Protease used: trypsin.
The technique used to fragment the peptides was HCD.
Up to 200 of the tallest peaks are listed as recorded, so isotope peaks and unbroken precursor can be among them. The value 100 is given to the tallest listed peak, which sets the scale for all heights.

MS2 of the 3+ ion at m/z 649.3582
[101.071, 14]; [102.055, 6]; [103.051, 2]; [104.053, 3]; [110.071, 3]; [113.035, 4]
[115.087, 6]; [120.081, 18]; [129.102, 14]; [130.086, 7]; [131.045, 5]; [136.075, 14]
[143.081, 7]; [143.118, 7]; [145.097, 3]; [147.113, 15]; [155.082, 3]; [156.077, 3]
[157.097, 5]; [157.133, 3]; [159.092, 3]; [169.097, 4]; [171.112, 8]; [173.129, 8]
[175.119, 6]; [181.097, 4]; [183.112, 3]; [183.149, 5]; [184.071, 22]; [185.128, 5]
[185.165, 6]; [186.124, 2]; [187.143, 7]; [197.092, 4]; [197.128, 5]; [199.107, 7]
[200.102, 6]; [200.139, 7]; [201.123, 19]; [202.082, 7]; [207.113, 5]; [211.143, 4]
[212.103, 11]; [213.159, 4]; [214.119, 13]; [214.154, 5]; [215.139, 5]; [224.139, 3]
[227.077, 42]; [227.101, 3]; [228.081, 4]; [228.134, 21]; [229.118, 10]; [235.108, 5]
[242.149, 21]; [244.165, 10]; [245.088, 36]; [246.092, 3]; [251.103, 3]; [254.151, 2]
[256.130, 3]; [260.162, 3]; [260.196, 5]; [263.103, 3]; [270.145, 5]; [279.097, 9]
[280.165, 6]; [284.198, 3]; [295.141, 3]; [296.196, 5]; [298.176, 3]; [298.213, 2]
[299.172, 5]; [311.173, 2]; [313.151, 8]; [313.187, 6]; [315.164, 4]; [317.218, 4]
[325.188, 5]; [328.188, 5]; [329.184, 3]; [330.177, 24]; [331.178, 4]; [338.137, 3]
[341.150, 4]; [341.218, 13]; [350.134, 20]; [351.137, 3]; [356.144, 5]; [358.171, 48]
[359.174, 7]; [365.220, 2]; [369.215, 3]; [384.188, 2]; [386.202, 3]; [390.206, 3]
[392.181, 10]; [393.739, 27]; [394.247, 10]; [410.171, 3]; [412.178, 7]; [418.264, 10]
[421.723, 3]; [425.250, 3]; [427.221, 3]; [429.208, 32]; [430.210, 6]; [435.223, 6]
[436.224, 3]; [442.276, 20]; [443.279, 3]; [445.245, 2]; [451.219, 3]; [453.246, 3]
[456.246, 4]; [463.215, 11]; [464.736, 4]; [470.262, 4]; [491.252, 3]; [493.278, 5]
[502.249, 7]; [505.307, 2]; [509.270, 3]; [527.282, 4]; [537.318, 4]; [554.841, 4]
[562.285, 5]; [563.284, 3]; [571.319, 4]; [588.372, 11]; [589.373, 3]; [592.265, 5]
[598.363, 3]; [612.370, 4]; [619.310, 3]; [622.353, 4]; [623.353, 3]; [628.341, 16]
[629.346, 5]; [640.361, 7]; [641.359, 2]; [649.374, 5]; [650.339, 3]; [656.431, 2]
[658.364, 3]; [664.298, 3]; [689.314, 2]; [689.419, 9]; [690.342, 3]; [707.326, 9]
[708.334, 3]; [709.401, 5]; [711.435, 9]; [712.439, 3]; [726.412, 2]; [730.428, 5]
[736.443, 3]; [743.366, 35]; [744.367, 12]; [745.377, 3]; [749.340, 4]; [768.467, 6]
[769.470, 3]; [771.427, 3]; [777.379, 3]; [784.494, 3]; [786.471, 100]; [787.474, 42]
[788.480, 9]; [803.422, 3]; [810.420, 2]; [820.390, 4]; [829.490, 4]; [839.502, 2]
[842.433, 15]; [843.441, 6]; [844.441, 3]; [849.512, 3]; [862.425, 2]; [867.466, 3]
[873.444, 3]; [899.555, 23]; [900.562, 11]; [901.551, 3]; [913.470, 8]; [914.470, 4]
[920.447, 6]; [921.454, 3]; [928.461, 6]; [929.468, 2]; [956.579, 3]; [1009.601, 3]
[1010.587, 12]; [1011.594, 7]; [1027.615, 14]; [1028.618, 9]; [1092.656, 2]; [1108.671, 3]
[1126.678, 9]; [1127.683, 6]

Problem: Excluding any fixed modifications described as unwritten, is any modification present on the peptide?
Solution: Yes, the peptide has carbamylation on the N-terminus.

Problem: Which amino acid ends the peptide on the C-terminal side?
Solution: Lysine [K].

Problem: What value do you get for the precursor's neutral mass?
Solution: That works out to 1945.053 Da: (m/z − 1.00728) × 3.

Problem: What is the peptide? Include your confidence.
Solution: (carb)-SNLAYDIVQLPTGLTGIK, probability 99%

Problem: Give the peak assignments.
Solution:
101.071,immonium Q
103.051,a1
129.102,y1-H2O
130.086,y1-NH3
131.045,b1
136.075,immonium Y
143.118,int(GL-CO)
147.113,y1
157.133,int(LA-CO)
171.112,int(GL)
181.097,int(PT-H2O)
183.149,int(LP-CO)
185.128,int(LA)
185.165,int(IV-CO)
187.143,int(LT-CO)
197.128,int(LT-H2O)
199.107,int(PT)
200.139,int(NL-CO)
201.123,y4-NH3(2+)
207.113,int(AY-CO)
211.143,int(LP)
213.159,int(IV)
214.154,int(QL-CO)
215.139,int(LT)
227.077,b2-H2O
228.081,b2-H2O M+1
228.134,int(NL)
229.118,int(DI)
235.108,int(AY)
242.149,int(QL)
245.088,b2
246.092,b2 M+1
251.103,int(YD-CO)
256.130,int(PTG)
260.196,y2
279.097,int(YD)
299.172,int(NLA)
317.218,y3
328.188,int(DIV)
329.184,int(GLTG)
330.177,a3
331.178,a3 M+1
341.218,int(IVQ)
350.134,int(AYD)
351.137,int(AYD) M+1
358.171,b3
359.174,b3 M+1
369.215,int(LPTG)
392.181,int(YDI)
393.739,y8(2+)
412.178,b4-NH3
418.264,y4
429.208,b4
430.210,b4 M+1
456.246,int(DIVQ)
463.215,int(LAYD)
470.262,int(PTGLT)
491.252,int(YDIV)
505.307,y10-H2O(2+)
527.282,int(PTGLTG)
554.841,y11-H2O(2+)
588.372,y6
589.373,y6 M+1
592.265,b5
689.419,y7
768.467,y8-H2O
769.470,y8-H2O M+1
786.471,y8
787.474,y8 M+1
788.480,y8 M+2
820.390,b7
899.555,y9
900.562,y9 M+1
1009.601,y10-H2O
1010.587,y10-NH3
1011.594,y10-NH3 M+1
1027.615,y10
1028.618,y10 M+1
1108.671,y11-H2O
1126.678,y11
1127.683,y11 M+1